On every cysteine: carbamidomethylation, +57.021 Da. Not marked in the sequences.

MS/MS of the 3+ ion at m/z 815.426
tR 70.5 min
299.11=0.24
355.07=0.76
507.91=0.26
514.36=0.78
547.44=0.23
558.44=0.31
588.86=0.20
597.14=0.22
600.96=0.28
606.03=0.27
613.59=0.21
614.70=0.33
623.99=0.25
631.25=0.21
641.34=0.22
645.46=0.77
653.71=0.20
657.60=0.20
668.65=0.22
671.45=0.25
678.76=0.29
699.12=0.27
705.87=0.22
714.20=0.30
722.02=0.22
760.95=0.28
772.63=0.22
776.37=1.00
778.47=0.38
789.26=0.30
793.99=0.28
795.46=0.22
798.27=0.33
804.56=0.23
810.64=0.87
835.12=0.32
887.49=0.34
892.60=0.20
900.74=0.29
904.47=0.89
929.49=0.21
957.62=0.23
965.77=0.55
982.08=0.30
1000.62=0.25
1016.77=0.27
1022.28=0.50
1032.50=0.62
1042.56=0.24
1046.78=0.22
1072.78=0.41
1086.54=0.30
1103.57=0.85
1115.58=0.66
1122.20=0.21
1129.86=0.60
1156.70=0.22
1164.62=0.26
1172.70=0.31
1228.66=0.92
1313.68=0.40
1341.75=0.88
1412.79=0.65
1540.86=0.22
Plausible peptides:
1. VSNTLESRLDLIAQQMMPEIR (prob. 0.99)
Modifications: none | Formula: C103H178N30O34S2 | Theoretical neutral mass: 2443.2563 Da | Matched intensity: 54% | Backbone bonds with an ion: 14 of 20 | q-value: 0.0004
Identified fragments: 514.36 y4, 645.46 y5 +M, 776.37 y6 +M, 904.47 y7 +Q, 1032.50 y8 +Q, 1103.57 y9 +A, 965.77 y16^2, 1022.28 y17^2 +L, 1072.78 y18^2 +T, 1129.86 y19^2 +N, 887.49 b8, 1000.62 b9 +L, 1115.58 b10 +D, 558.44 b10^2, 1228.66 b11 +L, 614.70 b11^2, 1341.75 b12 +I, 671.45 b12^2, 1412.79 b13 +A, 1540.86 b14 +Q, 835.12 b15^2 +Q, 900.74 b16^2 +M, 1086.54 y9-NH3, 606.03 b11-H2O^2

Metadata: In terms of species, the sample is from Pogona vitticeps. Digestion: trypsin. Which instrument? Orbitrap Fusion Lumos. Fragments were measured at unit resolution, so match them within 0.5 m/z.